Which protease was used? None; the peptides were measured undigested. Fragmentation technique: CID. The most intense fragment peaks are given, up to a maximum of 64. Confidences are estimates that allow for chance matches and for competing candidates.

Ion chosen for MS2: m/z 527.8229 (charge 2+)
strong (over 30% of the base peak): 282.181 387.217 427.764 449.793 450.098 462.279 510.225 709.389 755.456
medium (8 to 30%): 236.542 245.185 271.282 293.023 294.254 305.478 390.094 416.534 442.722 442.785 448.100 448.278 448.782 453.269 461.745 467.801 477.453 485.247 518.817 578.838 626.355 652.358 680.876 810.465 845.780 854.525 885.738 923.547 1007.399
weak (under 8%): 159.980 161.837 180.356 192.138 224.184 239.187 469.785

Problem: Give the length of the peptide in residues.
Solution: Its length is 9 residues.

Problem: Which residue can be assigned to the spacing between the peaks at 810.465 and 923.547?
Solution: The residue mass of leucine or isoleucine (L/I) is 113.084, which matches the gap of 113.082.

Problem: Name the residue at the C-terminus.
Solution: Leucine or isoleucine, symbol L/I.

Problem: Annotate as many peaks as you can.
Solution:
m/z 245.185: y2
m/z 282.181: b3-H2O
m/z 427.764: y7(2+)
m/z 453.269: b8-H2O(2+)
m/z 462.279: b8(2+)
m/z 469.785: y8-NH3(2+)
m/z 518.817: parent-H2O(2+)
m/z 755.456: y6
m/z 810.465: b7
m/z 854.525: y7
m/z 923.547: b8

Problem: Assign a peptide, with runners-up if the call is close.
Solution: VTVPRAWLL, probability 95%

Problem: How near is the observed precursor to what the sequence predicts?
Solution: Referenced to the computed m/z of 527.8240, the error is -2.1 ppm.

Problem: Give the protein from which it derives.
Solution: Platelet glycoprotein Ib alpha chain (GP1BA, P07359), residues 588 to 596.